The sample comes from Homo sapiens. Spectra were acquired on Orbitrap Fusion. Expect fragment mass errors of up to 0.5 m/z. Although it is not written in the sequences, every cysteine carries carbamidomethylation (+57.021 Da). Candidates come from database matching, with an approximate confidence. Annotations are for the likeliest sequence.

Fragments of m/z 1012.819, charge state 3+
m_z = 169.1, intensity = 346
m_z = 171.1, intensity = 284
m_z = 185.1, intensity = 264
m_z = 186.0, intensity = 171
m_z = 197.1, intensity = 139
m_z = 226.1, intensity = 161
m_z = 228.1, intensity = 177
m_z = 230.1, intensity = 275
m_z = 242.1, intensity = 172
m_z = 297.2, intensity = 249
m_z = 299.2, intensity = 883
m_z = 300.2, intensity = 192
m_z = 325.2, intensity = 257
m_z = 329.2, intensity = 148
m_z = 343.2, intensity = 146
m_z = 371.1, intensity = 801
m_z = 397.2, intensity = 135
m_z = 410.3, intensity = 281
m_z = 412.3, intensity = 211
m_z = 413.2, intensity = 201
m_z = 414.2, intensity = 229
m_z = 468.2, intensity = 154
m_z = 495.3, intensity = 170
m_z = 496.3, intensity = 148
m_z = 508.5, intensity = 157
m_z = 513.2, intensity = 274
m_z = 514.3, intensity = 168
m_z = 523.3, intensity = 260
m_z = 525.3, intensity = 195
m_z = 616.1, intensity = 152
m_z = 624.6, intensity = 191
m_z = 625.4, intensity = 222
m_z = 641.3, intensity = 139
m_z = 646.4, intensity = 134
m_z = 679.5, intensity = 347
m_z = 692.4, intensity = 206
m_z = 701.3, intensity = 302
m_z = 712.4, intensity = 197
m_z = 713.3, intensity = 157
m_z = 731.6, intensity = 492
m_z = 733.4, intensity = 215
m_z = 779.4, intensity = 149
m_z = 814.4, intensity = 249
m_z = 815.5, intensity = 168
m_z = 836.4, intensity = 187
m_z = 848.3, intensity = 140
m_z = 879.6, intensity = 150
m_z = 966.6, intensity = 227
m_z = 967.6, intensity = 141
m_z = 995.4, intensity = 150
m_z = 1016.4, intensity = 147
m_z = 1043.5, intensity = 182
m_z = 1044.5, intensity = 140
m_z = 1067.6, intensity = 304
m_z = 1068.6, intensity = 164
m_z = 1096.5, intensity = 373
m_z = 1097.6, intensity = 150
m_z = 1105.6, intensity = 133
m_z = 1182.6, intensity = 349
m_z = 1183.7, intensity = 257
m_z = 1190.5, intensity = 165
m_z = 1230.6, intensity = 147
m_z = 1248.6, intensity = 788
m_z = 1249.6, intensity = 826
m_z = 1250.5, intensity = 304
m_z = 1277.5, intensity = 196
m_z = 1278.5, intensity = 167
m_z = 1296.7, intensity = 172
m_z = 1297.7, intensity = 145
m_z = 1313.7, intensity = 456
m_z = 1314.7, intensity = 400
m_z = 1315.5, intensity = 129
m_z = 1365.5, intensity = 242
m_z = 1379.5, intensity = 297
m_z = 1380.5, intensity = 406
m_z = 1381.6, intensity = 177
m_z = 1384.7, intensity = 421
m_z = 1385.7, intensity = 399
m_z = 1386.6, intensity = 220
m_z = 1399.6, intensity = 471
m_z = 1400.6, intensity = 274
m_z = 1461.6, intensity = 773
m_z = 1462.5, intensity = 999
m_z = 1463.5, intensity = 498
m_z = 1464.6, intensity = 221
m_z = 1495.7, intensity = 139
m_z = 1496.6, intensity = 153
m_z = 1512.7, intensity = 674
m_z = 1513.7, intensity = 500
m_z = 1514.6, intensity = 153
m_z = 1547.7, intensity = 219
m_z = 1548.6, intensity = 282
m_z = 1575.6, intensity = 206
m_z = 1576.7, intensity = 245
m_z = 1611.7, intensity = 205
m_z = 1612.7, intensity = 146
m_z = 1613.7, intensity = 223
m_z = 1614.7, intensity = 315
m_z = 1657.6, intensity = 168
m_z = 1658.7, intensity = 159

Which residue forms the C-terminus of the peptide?
It is arginine (R).

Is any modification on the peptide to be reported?
Yes. What should be reported: a heavy SILAC label on R1 and a heavy SILAC label on R26.

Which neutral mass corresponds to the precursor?
3035.435 Da, from (m/z − 1.00728) × 3.

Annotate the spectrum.
mz,ion
185.1,y1
371.1,y2
701.3,y5
814.4,y6
1043.5,y8
1190.5,y9
1277.5,y10
1461.6,y12
1657.6,y14
692.4,b5
779.4,b6
836.4,b7
1248.6,b11
1379.5,b12
1575.6,b14
468.2,y3-H2O
1016.4,b9-H2O
1230.6,b11-H2O
1105.6,a10
815.5,y6 13C
1044.5,y8 13C
1278.5,y10 13C
1576.7,b14 13C
1658.7,y14 13C

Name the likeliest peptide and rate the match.
R[+10.0083]PLWESGPTVDMPVPSSFNDISQDWR[+10.0083]
Match confidence: very high

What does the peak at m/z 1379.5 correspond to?
The peak at m/z 1379.5 comes from b12, that is, the first 12 residues (RPLWESGPTVDM), charge 1+.

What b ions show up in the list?
b5, b6, b7, b11, b12 and b14.

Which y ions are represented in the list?
y1, y2, y5, y6, y8, y9, y10, y12 and y14.